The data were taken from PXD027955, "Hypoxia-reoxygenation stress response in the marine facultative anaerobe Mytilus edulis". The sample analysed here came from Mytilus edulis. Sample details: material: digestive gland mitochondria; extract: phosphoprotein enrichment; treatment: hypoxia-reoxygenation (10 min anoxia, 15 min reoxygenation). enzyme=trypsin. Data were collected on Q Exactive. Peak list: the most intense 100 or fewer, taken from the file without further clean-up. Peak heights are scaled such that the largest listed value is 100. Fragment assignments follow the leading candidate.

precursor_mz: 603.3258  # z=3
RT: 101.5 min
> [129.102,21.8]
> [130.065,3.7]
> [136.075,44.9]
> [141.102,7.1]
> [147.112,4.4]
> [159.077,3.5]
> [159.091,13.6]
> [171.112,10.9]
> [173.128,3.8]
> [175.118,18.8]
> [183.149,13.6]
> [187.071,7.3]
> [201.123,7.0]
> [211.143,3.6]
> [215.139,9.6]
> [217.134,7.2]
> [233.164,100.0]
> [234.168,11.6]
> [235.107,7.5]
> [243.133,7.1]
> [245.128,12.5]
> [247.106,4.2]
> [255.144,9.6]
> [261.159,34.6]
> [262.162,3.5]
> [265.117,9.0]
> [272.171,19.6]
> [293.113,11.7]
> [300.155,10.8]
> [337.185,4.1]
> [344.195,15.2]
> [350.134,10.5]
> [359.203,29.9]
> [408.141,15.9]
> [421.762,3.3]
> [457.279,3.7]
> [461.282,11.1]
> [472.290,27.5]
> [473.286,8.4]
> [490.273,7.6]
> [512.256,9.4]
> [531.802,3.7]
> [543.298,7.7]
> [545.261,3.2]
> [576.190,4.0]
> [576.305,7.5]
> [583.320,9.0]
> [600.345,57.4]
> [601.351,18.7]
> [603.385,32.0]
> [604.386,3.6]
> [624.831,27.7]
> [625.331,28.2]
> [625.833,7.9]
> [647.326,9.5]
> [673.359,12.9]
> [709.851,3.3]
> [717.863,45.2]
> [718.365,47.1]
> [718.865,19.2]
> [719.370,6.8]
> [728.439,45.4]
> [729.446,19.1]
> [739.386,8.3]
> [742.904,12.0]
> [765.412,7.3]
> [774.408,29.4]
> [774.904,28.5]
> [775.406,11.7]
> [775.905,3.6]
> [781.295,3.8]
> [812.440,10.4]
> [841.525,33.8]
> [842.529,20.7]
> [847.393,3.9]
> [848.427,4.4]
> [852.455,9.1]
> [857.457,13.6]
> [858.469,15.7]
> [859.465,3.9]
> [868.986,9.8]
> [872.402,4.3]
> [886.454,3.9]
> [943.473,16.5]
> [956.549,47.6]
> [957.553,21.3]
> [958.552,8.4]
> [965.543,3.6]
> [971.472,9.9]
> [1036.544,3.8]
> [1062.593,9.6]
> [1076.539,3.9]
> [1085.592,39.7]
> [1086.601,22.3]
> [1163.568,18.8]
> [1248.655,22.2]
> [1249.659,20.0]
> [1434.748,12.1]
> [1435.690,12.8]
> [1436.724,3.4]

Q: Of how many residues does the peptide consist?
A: Residues: 15.

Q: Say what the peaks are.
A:
Y immonium	136.075
int GE-CO	159.077
int IG	171.112
int LS-CO	173.128
y1	175.118
int GE	187.071
int LS	201.123
a2	233.164
a2 isotope	234.168
y2-NH3	255.144
b2	261.159
b2 isotope	262.162
int EY-CO	265.117
y2	272.171
int EY	293.113
int IGE	300.155
int GEY	350.134
y3	359.203
int YED	408.141
int KQLS	457.279
y4	472.290
y9++	543.298
y5-NH3	583.320
y5	600.345
y5 isotope	601.351
y10++	624.831
y10++ isotope	625.331
y10++ 2nd isotope	625.833
y12++	717.863
y12++ isotope	718.365
y12++ 2nd isotope	718.865
y12++ 3rd isotope	719.370
y6	728.439
y6 isotope	729.446
y13++	774.408
y13++ isotope	774.904
y13++ 2nd isotope	775.406
y13++ 3rd isotope	775.905
y7	841.525
y7 isotope	842.529
y8	956.549
y8 isotope	957.553
y8 2nd isotope	958.552
y9	1085.592
y9 isotope	1086.601
y10	1248.655
y10 isotope	1249.659

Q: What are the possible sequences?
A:
- LFIGEYEDLKQLSPR, near certain

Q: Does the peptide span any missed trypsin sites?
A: Missed cleavages: 1; C-terminal to K10.

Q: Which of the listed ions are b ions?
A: b2.

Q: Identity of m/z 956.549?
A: The peak at m/z 956.549 is the ion y8, which here means the last 8 residues (DLKQLSPR), charge 1+.